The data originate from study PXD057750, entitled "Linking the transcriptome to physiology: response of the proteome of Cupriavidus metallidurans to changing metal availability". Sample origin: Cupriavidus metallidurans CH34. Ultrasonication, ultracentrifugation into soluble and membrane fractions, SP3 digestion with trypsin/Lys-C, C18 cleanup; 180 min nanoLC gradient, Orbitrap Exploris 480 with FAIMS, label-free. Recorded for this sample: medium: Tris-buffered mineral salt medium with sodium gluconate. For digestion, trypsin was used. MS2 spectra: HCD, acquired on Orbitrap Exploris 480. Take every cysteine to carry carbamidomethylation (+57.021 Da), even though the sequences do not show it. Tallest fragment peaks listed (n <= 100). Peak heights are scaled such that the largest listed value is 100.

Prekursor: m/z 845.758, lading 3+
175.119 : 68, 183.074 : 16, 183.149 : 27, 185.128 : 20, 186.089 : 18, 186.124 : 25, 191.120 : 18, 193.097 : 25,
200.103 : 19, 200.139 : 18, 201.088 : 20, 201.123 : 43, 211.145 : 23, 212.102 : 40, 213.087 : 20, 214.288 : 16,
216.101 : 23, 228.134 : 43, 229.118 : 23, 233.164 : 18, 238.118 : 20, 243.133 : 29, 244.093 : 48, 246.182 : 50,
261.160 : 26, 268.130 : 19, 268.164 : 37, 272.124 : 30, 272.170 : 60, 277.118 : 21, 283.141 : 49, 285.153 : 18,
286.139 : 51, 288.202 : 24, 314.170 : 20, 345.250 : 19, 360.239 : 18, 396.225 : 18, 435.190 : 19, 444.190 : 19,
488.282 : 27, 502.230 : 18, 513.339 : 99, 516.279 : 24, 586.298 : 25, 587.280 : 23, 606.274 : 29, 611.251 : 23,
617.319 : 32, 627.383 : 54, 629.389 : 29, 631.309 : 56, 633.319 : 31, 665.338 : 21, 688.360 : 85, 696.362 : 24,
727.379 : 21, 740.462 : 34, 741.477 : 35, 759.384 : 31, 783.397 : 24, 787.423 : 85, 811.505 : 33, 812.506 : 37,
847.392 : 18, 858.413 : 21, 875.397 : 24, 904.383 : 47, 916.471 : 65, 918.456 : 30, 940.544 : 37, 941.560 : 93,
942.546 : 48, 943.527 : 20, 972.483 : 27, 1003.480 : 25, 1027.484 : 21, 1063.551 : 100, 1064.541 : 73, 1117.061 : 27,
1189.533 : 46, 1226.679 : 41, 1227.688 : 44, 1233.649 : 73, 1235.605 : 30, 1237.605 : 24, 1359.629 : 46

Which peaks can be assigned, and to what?
  1063.551 y9
  787.423 y7
  688.360 y6
  1233.649 y11
  175.119 y1
  916.471 y8
  286.139 internal TPS
  283.141 a2
  904.383 b8
  1189.533 b11
  1359.629 b13
  228.134 internal GIG
  617.319 y5
  606.274 b5
  488.282 y4
  1003.480 b9
  288.202 y2
  314.170 internal EAL
  444.190 b8-NH3++
  268.130 internal TPS-H2O
  502.230 b9++

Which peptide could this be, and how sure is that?
1. YFHGTPSNVEGIGIFEVAEEALR (very high)
Looks chimeric with: ENPGTFIDIGYVGDIEAINPAVVK (3+, m/z 844.44): b2 244.093, y2 246.182, y3 345.250, y5 513.339, y6 627.383, y7 740.462, y8 811.505, y9 940.544